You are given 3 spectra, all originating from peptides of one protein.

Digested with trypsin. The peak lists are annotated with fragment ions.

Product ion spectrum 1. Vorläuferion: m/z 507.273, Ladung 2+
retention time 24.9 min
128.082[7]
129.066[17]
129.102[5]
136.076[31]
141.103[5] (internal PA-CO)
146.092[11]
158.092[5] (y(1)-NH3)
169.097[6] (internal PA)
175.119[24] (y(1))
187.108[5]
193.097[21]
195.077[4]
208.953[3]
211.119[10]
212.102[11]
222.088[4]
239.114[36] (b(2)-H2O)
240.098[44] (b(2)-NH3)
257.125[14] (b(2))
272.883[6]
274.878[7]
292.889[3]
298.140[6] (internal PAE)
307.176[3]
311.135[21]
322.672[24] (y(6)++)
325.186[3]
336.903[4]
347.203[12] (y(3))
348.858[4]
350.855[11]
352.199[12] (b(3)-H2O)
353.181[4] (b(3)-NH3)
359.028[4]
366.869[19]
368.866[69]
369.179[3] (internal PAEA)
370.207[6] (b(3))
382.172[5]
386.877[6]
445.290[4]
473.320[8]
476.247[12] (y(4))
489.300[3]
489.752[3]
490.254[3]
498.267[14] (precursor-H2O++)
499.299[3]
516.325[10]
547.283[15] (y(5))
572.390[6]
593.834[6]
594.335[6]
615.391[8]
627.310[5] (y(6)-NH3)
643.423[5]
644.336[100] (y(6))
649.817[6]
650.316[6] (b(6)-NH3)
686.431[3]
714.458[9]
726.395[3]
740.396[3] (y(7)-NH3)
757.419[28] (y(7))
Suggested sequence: QQLPAEATR [confident]

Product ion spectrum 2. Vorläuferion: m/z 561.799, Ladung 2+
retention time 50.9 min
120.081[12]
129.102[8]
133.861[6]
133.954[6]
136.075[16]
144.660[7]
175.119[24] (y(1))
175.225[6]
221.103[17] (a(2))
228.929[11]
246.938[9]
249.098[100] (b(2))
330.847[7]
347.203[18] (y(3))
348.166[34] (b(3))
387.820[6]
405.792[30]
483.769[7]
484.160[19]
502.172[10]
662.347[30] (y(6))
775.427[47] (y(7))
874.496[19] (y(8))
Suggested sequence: [-17.0265]-QHVLSLDTAR [confident]

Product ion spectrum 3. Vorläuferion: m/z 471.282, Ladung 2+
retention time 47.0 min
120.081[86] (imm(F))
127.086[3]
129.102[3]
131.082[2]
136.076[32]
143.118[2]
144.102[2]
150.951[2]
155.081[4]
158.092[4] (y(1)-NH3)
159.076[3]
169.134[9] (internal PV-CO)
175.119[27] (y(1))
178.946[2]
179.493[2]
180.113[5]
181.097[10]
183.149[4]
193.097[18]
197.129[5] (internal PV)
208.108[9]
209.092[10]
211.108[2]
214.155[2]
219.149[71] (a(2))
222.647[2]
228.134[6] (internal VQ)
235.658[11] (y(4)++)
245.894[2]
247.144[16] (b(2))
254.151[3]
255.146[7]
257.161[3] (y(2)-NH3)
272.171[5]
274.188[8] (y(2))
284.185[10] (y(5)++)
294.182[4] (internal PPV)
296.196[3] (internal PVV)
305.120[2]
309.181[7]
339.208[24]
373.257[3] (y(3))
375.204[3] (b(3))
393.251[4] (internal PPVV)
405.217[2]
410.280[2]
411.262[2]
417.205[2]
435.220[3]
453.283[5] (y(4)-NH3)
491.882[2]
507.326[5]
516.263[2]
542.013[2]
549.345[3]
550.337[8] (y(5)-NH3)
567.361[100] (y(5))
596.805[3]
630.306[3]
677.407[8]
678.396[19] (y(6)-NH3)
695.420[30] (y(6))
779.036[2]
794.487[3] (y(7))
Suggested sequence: FVQPPVVR [confident]

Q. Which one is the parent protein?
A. Dynein-1, subspecies f (PTSG_10214, F2UQM7, Salpingoeca rosetta).